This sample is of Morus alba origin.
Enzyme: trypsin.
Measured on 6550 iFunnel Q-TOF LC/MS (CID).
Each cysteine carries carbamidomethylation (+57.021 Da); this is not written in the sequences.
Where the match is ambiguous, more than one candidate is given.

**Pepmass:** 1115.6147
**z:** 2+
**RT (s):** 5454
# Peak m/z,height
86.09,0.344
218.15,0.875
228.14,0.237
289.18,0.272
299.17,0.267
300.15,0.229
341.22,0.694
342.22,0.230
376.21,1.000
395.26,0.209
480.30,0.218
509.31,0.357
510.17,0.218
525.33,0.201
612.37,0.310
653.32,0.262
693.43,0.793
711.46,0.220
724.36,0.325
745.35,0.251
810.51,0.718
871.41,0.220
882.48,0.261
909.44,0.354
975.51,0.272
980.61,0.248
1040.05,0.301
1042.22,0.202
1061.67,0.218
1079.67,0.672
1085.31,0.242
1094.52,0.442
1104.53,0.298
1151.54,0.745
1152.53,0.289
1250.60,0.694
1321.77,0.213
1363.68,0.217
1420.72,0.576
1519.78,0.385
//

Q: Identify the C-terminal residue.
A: Lysine, K.

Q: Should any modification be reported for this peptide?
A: No.

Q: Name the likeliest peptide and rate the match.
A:
  IINIASVVGLVGNAGQANYSAAK [99%]

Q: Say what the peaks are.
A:
86.09  immonium L/I
218.15  y_2
289.18  y_3
299.17  internal NIA
341.22  b_3
376.21  y_4
525.33  b_5
612.37  b_6
653.32  y_6
693.43  b_7-H2O
724.36  y_7
810.51  b_8
909.44  y_9
980.61  b_10
1061.67  b_11-H2O
1079.67  b_11
1094.52  y_11
1151.54  y_12
1250.60  y_13
1321.77  b_14
1363.68  y_14
1420.72  y_15
1519.78  y_16

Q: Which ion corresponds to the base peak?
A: m/z 376.21 is due to y_4, that is, the last 4 residues (SAAK), charge 1+.

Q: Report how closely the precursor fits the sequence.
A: The calculated m/z equals 1115.6131; accordingly, the error equals +1.4 ppm.

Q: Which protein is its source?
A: 3-oxoacyl-[acyl-carrier-protein] reductase (L484_006908, W9RYU2, Morus notabilis), residues 209 to 231.